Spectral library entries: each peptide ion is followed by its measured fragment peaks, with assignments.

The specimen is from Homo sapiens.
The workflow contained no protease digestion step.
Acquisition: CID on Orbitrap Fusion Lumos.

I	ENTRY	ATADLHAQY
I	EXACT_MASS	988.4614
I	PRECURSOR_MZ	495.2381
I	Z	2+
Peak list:
145.097 ... 0.06 [a2]
151.087 ... 0.05
155.082 ... 0.03 [b2-H2O]
165.055 ... 0.08
173.092 ... 0.14 [b2]
178.255 ... 0.08
178.265 ... 0.09
182.081 ... 0.30 [y1]
200.103 ... 0.04 [int. AQ]
226.119 ... 0.09 [b3-H2O]
229.118 ... 0.03 [int. DL]
292.128 ... 0.04 [y2-H2O]
293.113 ... 0.04 [y2-NH3]
310.139 ... 0.04 [y2]
358.690 ... 0.10
359.156 ... 0.08 [b4]
380.705 ... 0.04
381.177 ... 0.05 [y3]
386.702 ... 0.10
387.182 ... 0.05
395.695 ... 0.27 [b8-H2O++]
402.206 ... 0.12
404.701 ... 0.17 [b8++]
409.195 ... 0.11 [y7++]
411.248 ... 0.04
415.729 ... 0.10
436.201 ... 0.10
438.180 ... 0.12
450.198 ... 0.06
452.201 ... 0.04
454.230 ... 0.03 [b5-H2O]
455.705 ... 0.04
459.719 ... 0.14 [y8++]
463.757 ... 0.09
464.221 ... 0.04
472.237 ... 0.11 [b5]
472.729 ... 0.06
477.227 ... 0.13
477.721 ... 0.29
489.928 ... 0.04
518.236 ... 0.12 [y4]
563.742 ... 0.07
574.310 ... 0.06
576.948 ... 0.03
577.284 ... 0.03
591.285 ... 0.04 [b6-H2O]
609.299 ... 0.10 [b6]
628.264 ... 0.04
629.338 ... 0.14
631.321 ... 0.18 [y5]
636.312 ... 0.08
662.325 ... 0.05 [b7-H2O]
680.337 ... 0.07 [b7]
729.324 ... 0.06 [y6-NH3]
736.326 ... 0.04
746.347 ... 0.26 [y6]
781.383 ... 0.05
786.448 ... 0.08
790.383 ... 0.07 [b8-H2O]
800.357 ... 0.12 [y7-NH3]
803.405 ... 0.03
808.395 ... 1.00 [b8]
817.384 ... 0.91 [y7]
928.417 ... 0.07
Match probability: 99%

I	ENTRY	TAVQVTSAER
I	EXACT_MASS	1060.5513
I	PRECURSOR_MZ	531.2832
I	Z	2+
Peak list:
151.085 ... 0.52
175.119 ... 0.13 [y1]
178.258 ... 1.00
178.268 ... 0.13
216.098 ... 0.06
227.138 ... 0.07
228.134 ... 0.19
272.160 ... 0.18 [b3]
316.696 ... 0.12
375.198 ... 0.14 [y3]
379.182 ... 0.15
395.205 ... 0.18
400.220 ... 0.14 [b4]
431.215 ... 0.19
437.117 ... 0.06
440.220 ... 0.05
445.241 ... 0.75 [y8++]
462.231 ... 0.25 [y4]
464.251 ... 0.05
465.731 ... 0.13
482.262 ... 0.05 [b5-NH3]
499.284 ... 0.47 [b5]
499.746 ... 0.17
500.630 ... 0.06
502.274 ... 0.14
509.184 ... 0.06
510.726 ... 0.06
510.764 ... 0.06
512.239 ... 0.05
512.691 ... 0.15
512.758 ... 0.16
512.801 ... 0.13
513.271 ... 0.41
513.316 ... 0.42
513.368 ... 0.08
513.411 ... 0.08
513.740 ... 0.28
513.942 ... 0.07
514.010 ... 0.13
514.311 ... 0.20
515.246 ... 0.06
517.771 ... 0.06
522.270 ... 0.08
548.214 ... 0.06
549.753 ... 0.07
563.278 ... 0.97 [y5]
571.298 ... 0.05
600.335 ... 0.12 [b6]
601.342 ... 0.23
630.320 ... 0.33
648.350 ... 0.05
662.347 ... 0.57 [y6]
731.312 ... 0.08
751.362 ... 0.18
757.360 ... 0.06
758.399 ... 0.13 [b8]
790.406 ... 0.79 [y7]
822.400 ... 0.07
845.429 ... 0.26
882.431 ... 0.22
889.477 ... 0.26 [y8]
933.432 ... 0.21
934.432 ... 0.21
935.424 ... 0.06
Match probability: 99%

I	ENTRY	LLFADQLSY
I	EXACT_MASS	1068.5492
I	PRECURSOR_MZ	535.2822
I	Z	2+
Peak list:
151.080 ... 0.02
151.088 ... 0.03
165.055 ... 0.07
166.086 ... 0.02
178.256 ... 0.07
178.266 ... 0.04
182.081 ... 0.24 [y1]
199.180 ... 0.04 [a2]
201.123 ... 0.02 [int. LS]
223.108 ... 0.02
227.175 ... 0.06 [b2]
251.102 ... 0.02 [y2-H2O]
269.113 ... 0.27 [y2]
276.133 ... 0.03
277.118 ... 0.02
281.051 ... 0.03
294.144 ... 0.05
299.061 ... 0.04
336.192 ... 0.01
370.208 ... 0.02
374.244 ... 0.05 [b3]
382.197 ... 0.16 [y3]
417.285 ... 0.02 [a4]
435.258 ... 0.03
435.739 ... 0.01
444.745 ... 0.05
445.281 ... 0.10 [b4]
451.193 ... 1.00
479.606 ... 0.02
492.301 ... 0.02
503.109 ... 0.05
510.255 ... 0.16 [y4]
512.783 ... 0.02
517.167 ... 0.02
517.203 ... 0.03
517.233 ... 0.01
517.275 ... 0.11
518.227 ... 0.02
560.308 ... 0.15 [b5]
587.218 ... 0.02
590.352 ... 0.01
625.282 ... 0.12 [y5]
634.284 ... 0.02
663.335 ... 0.02
678.310 ... 0.02 [y6-H2O]
688.367 ... 0.21 [b6]
696.320 ... 0.05 [y6]
714.456 ... 0.02
733.352 ... 0.03
774.481 ... 0.01
783.440 ... 0.01 [b7-H2O]
784.425 ... 0.03 [b7-NH3]
801.451 ... 0.37 [b7]
825.379 ... 0.09 [y7-H2O]
843.384 ... 0.04 [y7]
870.470 ... 0.11 [b8-H2O]
888.482 ... 0.68 [b8]
903.456 ... 0.04
Match probability: 99%